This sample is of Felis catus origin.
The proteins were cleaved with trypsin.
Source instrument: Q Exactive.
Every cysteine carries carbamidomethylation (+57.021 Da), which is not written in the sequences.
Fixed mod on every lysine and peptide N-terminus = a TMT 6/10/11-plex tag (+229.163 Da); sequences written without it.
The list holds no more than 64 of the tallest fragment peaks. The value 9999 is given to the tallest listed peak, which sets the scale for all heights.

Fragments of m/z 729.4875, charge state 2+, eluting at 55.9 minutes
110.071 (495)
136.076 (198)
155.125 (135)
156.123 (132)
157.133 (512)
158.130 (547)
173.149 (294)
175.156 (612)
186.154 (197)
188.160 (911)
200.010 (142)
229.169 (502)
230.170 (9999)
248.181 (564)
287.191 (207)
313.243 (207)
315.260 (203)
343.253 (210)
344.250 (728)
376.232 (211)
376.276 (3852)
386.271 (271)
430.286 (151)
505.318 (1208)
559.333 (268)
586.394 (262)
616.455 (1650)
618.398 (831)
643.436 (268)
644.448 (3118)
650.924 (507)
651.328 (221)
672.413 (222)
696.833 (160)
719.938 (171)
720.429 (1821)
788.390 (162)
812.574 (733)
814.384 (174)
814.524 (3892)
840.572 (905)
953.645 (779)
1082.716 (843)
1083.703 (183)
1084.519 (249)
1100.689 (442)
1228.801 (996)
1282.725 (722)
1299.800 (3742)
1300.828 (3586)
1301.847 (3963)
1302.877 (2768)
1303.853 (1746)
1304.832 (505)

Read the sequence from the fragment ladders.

The uncharged mass of the precursor at m/z 729.4875 (2+) is 1456.960 Da.

Stepping through the y ions from the C-terminus, beginning from water plus a proton (19.018):
y1 376.276: +357.258 = K(+229.16)
y2 505.318: +129.042 = E
y3 618.398: +113.080 = L/I
y5 814.524: +196.126 = a gap consistent with P + V
Last y -> MH+ (whole peptide): 643.44 = a gap consistent with G + K(+229.16), after taking off the terminal +229.16

Stepping through the b ions from the N-terminus, beginning from a proton (1.007):
b1 287.191: +286.184 = G with the terminal +229.16
b2 644.448: +357.257 = K(+229.16)
b4 840.572: +196.124 = a gap consistent with P + V
b5 953.645: +113.073 = L/I
Delta mass, final b ion to full peptide (MH+ minus water): 486.31 = a gap consistent with E + K(+229.16)

Combined: GK[196.124 Da]LEK. These steps give only the mass of each gap. L stands for leucine or isoleucine, which have the same mass.

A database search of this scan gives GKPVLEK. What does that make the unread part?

196.124: PV, 196.121 by calculation
Calculated mass 1456.959 Da; observed 1456.960 Da.

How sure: fairly confident
Identified fragments: 230.17 -> whole tag, 287.19 -> b1, 376.28 -> y1, 505.32 -> y2, 586.39 -> y6²⁺, 616.46 -> a2, 618.40 -> y3, 644.45 -> b2, 812.57 -> a4, 814.52 -> y5, 840.57 -> b4, 953.65 -> b5